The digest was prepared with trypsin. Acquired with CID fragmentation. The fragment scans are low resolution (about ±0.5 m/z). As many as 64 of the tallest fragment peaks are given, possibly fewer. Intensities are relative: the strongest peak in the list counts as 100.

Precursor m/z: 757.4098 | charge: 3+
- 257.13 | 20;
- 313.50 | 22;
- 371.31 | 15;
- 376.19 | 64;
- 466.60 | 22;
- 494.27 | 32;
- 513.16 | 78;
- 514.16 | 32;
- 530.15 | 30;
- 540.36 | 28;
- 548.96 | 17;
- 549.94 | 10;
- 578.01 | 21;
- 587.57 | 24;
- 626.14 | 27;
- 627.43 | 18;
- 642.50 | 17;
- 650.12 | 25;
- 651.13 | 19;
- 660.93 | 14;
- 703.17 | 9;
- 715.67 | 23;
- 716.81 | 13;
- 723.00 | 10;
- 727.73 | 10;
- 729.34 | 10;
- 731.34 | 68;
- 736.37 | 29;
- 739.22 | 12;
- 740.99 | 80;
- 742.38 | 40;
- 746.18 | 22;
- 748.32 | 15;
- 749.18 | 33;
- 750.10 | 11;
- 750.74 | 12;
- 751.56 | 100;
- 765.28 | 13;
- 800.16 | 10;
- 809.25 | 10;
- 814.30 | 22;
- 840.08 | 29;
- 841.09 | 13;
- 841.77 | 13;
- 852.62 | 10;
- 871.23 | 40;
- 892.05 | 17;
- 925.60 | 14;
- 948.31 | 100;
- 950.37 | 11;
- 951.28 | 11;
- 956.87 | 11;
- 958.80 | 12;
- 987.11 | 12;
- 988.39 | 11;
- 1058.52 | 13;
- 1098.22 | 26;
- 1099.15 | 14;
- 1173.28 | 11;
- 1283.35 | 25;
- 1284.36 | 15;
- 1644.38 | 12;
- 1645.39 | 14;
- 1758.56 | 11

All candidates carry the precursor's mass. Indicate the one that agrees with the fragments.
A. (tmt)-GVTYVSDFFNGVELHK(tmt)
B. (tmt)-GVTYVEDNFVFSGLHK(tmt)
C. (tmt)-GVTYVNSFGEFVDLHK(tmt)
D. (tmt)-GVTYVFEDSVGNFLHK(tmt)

Answer: C ((tmt)-GVTYVNSFGEFVDLHK(tmt)).

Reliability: firm, 99%
Marked peaks: 257.13 = y2++; 313.50 = y3++; 371.31 = y4++; 376.19 = y1; 494.27 = y6++; 513.16 = y2; 514.16 = y2 13C; 548.96 = b8++; 578.01 = b9++ or y8-H2O++; 587.57 = y8++; 626.14 = y3; 642.50 = b10++; 650.12 = b4; 660.93 = y9++; 715.67 = b11++; 731.34 = b5-H2O; 740.99 = y4; 749.18 = b5; 750.10 = b5 13C; 751.56 = prec-H2O+++; 765.28 = b12++; 840.08 = y5; 841.09 = y5 13C; 892.05 = y13++; 948.31 = b15++; 950.37 = b7; 987.11 = y6; 1173.28 = y8; 1283.35 = b10; 1284.36 = b10 13C; 1644.38 = b13; 1645.39 = b13 13C